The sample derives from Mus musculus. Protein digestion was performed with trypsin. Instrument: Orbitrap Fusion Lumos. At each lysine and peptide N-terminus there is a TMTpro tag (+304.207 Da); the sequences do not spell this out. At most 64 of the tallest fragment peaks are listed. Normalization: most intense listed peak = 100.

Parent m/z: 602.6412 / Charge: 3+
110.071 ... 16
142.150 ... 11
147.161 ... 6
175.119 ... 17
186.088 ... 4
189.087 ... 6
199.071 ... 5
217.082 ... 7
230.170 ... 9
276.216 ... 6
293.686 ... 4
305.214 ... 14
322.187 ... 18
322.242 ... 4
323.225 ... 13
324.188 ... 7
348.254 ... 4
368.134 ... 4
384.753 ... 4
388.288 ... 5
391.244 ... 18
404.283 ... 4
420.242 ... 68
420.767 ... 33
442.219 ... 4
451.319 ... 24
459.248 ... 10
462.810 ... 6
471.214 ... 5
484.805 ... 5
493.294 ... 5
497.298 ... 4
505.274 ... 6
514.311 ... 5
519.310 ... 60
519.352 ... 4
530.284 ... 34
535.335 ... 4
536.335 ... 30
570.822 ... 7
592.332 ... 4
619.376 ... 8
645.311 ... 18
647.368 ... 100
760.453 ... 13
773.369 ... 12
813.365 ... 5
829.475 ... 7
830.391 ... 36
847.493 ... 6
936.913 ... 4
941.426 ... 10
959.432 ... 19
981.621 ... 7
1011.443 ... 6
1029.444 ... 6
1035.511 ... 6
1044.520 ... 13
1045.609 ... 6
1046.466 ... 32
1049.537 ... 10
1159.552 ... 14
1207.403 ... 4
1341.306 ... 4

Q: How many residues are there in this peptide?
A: The peptide has 13 residues.

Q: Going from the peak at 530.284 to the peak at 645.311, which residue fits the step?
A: The gap comes to 115.027. The residue that fits is aspartate (D), residue mass 115.027.

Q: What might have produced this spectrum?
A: DVQLSEGQDAHFR (very strong, 99%)

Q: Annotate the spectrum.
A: 647.368 is b3, 420.242 is b1, 519.310 is b2, 830.391 is y7, 530.284 is y4, 1046.466 is y9, 959.432 is y8, 322.187 is y2, 645.311 is y5, 175.119 is y1, 110.071 is imm. H, 305.214 is intact tag, 1159.552 is y10, 760.453 is b4, 773.369 is y6, 459.248 is y3, 941.426 is y8-H2O, 619.376 is a3, 829.475 is b5-H2O, 217.082 is int SE, 847.493 is b5, 1029.444 is y9-NH3, 189.087 is int SE-CO, 199.071 is int SE-H2O, 471.214 is y8-H2O^2, 813.365 is y7-NH3, 186.088 is int GQ, 442.219 is y3-NH3

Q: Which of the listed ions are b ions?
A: b1, b2, b3, b4 and b5.

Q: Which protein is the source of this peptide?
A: Obscurin (Obscn, A2AAJ9), residues 5204 to 5216.

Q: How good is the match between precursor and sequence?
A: Since the calculated m/z is 602.6416, the error works out to -0.6 ppm.